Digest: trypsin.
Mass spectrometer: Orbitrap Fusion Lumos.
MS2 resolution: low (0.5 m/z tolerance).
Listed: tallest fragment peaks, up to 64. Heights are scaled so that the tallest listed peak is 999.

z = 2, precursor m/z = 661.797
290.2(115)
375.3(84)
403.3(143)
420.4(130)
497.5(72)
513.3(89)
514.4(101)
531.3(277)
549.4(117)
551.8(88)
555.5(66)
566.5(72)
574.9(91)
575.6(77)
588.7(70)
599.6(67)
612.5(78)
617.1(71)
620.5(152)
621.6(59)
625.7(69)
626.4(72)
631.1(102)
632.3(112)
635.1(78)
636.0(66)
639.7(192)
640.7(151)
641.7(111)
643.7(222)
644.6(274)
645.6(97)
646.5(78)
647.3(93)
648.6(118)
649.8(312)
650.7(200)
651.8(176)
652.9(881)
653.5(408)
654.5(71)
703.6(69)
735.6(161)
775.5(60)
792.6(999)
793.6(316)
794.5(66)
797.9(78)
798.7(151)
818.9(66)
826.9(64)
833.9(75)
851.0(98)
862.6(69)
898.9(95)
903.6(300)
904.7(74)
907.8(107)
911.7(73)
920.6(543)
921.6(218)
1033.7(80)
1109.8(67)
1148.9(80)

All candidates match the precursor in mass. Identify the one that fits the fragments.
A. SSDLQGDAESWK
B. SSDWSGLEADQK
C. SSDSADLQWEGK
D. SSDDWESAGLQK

Candidate A, SSDLQGDAESWK. Ion matches (b and y): 15 for A, 7 for B, 5 for C and 4 for D.

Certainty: very strong
Ions assigned: 290.2: b3 | 375.3: a4 | 403.3: b4 | 420.4: y3 | 513.3: b5-H2O | 514.4: b5-NH3 | 531.3: b5 | 549.4: y4 | 574.9: y10++ | 620.5: y5 | 621.6: y5 isotope | 652.9: precursor-H2O++ | 703.6: b7 | 735.6: y6 | 775.5: y7-NH3 | 792.6: y7 | 793.6: y7 isotope | 903.6: b9 | 904.7: b9 isotope | 920.6: y8 | 921.6: y8 isotope | 1033.7: y9